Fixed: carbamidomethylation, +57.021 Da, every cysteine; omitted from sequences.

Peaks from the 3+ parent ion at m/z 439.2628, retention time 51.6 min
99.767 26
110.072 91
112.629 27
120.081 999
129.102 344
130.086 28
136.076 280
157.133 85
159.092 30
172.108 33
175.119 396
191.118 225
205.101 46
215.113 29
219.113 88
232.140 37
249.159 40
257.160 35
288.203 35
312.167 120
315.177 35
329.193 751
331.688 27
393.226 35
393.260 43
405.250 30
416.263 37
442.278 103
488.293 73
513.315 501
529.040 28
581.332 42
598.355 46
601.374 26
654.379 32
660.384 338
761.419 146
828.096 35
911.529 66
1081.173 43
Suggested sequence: LYKIENLLPGR (99%)
Modifications: none | Precursor error: +0.5 ppm | Share of listed intensity explained: 37% | Cleavages seen: 6 of 10 | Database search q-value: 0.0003 | Observed mass: 1314.767 Da
Fragment annotation: y1+ 175.119; y2+ 232.140; y3+ 329.193; y4+ 442.278; y8+ 911.529; b3+ 405.250; b6+ 761.419; y2-NH3+ 215.113; y3-NH3+ 312.167; a2+ 249.159; imm Y 136.076

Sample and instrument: Origin (species): Schistosoma mansoni. Sample details: material: esophageal fragment; time: adult, 45 days after mouse infection. Proteins were proteolysed with trypsin.